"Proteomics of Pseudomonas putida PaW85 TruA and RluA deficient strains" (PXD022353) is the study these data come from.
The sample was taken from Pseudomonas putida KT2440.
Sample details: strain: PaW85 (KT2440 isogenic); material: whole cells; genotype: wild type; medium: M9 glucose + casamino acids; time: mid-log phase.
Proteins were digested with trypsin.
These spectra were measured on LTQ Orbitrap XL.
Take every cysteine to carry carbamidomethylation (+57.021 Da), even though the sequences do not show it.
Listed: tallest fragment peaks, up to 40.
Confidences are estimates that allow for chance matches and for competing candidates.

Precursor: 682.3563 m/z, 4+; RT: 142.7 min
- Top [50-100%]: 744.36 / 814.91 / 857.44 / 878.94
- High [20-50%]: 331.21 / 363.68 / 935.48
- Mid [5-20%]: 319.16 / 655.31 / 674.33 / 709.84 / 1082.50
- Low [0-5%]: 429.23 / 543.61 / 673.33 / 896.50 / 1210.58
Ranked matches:
  RAAGETSALLGAPIAHKDLFCTN[+0.9840]GVR (confidence 0.85)
Chemical formula: C117H192N36O37S | Calculated monoisotopic mass: 2725.3970 Da | Error: -0.3 ppm | Explained intensity: 96% | Source protein: Glutamyl-tRNA(Gln) amidotransferase subunit A (gatA, Q88PB9) | Neutral mass: 2725.396 Da
Ions assigned:
* 331.21 = y3
* 363.68 = b8-H2O²⁺
* 429.23 = b9²⁺
* 543.61 = y14³⁺
* 655.31 = b7-H2O
* 673.33 = b7
* 674.33 = y11²⁺
* 709.84 = y12²⁺
* 744.36 = b8
* 814.91 = y14²⁺
* 857.44 = b9
* 878.94 = y16²⁺
* 935.48 = y17²⁺
* 1082.50 = y9
* 1210.58 = y10